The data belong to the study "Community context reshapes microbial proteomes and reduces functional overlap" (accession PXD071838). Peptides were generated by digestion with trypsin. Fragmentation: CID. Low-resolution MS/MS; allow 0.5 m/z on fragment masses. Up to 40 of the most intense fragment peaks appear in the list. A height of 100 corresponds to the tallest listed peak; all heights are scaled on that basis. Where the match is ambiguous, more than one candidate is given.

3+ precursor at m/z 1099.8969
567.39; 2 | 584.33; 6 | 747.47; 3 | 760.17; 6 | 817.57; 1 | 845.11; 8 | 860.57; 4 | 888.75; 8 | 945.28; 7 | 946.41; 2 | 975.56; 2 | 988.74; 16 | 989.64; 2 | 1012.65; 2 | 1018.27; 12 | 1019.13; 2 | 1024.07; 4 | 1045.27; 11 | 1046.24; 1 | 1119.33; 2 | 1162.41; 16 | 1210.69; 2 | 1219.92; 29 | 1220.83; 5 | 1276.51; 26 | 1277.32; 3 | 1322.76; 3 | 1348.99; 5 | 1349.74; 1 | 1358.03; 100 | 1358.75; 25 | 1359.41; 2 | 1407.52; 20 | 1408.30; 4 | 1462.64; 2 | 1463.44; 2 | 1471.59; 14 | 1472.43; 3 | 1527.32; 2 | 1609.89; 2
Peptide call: DLQQVYLDSFLSISGIGEGDITETVNKLDK (prob. 99%)
Elemental formula: C145H233N35O52
Precursor error: +0.8 ppm
Explained intensity: 83%
Bond coverage: 14 of 29
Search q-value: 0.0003
Source protein: Twitching motility protein PilT (SAMN02745229_01087, A0A1M5WPM0)
Organism: Butyrivibrio fibrisolvens
Neutral mass: 3296.669 Da
Fragment matches: 584.33 (b5); 747.47 (b6); 760.17 (y14^2+); 817.57 (y7); 845.11 (y16^2+); 860.57 (b7); 888.75 (y17^2+); 945.28 (y18^2+); 975.56 (b8); 988.74 (y19^2+); 1018.27 (y28-H2O^3+ or y28-NH3^3+); 1024.07 (y28^3+); 1045.27 (y20^2+); 1162.41 (y22^2+); 1210.69 (y23-H2O^2+); 1219.92 (y23^2+); 1276.51 (y24^2+); 1322.76 (b11); 1348.99 (y25-H2O^2+); 1358.03 (y25^2+); 1407.52 (y26^2+); 1471.59 (y27^2+); 1609.89 (b14)